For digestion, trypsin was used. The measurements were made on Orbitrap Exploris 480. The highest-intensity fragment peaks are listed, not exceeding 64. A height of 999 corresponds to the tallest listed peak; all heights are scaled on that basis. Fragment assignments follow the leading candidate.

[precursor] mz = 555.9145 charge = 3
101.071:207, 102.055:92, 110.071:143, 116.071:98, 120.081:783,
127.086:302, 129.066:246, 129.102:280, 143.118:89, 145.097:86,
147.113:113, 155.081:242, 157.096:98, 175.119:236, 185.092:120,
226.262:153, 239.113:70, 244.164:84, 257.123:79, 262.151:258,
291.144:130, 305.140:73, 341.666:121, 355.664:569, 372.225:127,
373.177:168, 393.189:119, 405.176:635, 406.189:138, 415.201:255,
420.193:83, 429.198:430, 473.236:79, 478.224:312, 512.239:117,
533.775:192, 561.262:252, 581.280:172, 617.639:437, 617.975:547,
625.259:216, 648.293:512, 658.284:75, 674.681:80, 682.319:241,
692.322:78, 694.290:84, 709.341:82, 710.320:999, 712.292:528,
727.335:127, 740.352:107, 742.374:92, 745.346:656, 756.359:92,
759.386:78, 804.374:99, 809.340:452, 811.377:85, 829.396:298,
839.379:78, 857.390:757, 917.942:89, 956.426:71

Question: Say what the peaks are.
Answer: 102.055 -> Imm-E, 110.071 -> Imm-H, 120.081 -> Imm-F, 157.096 -> int(PS-28), 175.119 -> y1, 185.092 -> int(PS), 239.113 -> b2, 262.151 -> y2, 291.144 -> b5(2+), 355.664 -> b6(2+), 373.177 -> y7-64(2+), 405.176 -> y7(2+), 420.193 -> b7-18(2+), 429.198 -> b7(2+), 478.224 -> y4, 512.239 -> b9-18(2+), 561.262 -> y5-64, 581.280 -> b5, 625.259 -> y5, 648.293 -> y6-64, 710.320 -> b6, 712.292 -> y6, 745.346 -> y7-64, 809.340 -> y7, 829.396 -> a7, 839.379 -> b7-18, 857.390 -> b7

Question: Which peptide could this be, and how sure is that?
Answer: THRGEEFPSM[Oxidation]SESR (confidence 0.99)

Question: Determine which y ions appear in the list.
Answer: y1, y2, y4, y5, y6 and y7.

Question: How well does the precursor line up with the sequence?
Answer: The calculated m/z equals 555.9144; accordingly, the error equals +0.2 ppm.